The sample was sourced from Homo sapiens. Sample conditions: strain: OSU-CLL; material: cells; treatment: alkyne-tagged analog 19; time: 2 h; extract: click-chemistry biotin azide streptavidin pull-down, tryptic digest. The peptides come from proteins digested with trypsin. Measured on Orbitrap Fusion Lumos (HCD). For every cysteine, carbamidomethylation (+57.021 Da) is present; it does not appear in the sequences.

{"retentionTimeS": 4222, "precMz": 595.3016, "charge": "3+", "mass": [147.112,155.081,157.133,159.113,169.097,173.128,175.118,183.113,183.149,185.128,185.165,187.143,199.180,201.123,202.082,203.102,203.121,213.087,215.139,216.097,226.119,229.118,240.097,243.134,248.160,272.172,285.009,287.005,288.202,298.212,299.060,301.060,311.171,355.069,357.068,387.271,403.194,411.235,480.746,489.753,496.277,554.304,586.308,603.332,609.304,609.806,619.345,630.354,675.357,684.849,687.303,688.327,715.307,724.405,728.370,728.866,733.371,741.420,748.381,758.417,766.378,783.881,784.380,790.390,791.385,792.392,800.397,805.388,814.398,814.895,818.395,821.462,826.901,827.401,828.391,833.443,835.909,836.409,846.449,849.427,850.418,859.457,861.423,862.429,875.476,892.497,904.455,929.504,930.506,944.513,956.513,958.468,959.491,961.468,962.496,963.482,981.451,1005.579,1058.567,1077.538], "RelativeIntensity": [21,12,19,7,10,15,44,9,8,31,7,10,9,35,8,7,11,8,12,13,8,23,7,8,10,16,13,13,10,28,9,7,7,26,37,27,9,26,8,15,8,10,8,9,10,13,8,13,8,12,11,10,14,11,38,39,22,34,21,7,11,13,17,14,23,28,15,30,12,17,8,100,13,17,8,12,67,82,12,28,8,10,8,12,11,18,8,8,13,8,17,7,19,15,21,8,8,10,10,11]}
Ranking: no peptide assigned
Neutral mass: 1782.883 Da